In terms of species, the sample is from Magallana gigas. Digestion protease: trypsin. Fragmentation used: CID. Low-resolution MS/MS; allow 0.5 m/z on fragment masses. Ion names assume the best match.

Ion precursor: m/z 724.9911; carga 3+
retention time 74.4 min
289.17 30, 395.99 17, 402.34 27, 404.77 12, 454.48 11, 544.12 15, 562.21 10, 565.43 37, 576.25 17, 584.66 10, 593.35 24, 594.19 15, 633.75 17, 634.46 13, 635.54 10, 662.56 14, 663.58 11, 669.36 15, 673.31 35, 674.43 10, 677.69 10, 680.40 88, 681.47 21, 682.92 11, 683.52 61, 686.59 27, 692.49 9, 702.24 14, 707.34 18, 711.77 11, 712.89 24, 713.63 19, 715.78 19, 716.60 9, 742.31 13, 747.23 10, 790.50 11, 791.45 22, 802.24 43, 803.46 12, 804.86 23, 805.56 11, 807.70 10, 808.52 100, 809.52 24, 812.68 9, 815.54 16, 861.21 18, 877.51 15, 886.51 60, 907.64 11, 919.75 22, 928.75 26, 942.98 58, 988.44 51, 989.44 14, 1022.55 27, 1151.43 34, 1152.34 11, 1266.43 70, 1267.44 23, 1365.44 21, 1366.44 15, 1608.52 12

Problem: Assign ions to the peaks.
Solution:
289.17 y2
402.34 y3
404.77 y6^2
454.48 y7^2
544.12 b5
565.43 y4
576.25 b9^2
593.35 y9^2
633.75 b10^2
673.31 b6
674.43 b6 iso1
680.40 y5
681.47 y5 iso1
683.52 b11^2
686.59 y10^2
747.23 b12^2
790.50 y6-H2O
791.45 y6-NH3
802.24 b7
804.86 b13^2
808.52 y6
809.52 y6 iso1
815.54 y12^2
877.51 b14-H2O^2
886.51 b14^2
907.64 y7
928.75 y14^2
942.98 b15^2
988.44 b8
989.44 b8 iso1
1022.55 y8
1151.43 b9
1152.34 b9 iso1
1266.43 b10
1267.44 b10 iso1
1365.44 b11
1366.44 b11 iso1
1608.52 b13

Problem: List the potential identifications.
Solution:
#1 LGM[+15.9949]PEEEWYDVQDYLNR (99%)

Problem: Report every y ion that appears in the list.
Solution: y2, y3, y4, y5, y6, y7, y8, y9, y10, y12 and y14.

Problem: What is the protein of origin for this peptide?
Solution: Prohormone-4 (A0A8W8HZW8), residues 249 to 265 (not unique: other genes encoding it, 6).

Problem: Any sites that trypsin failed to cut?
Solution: Missed cleavages: none.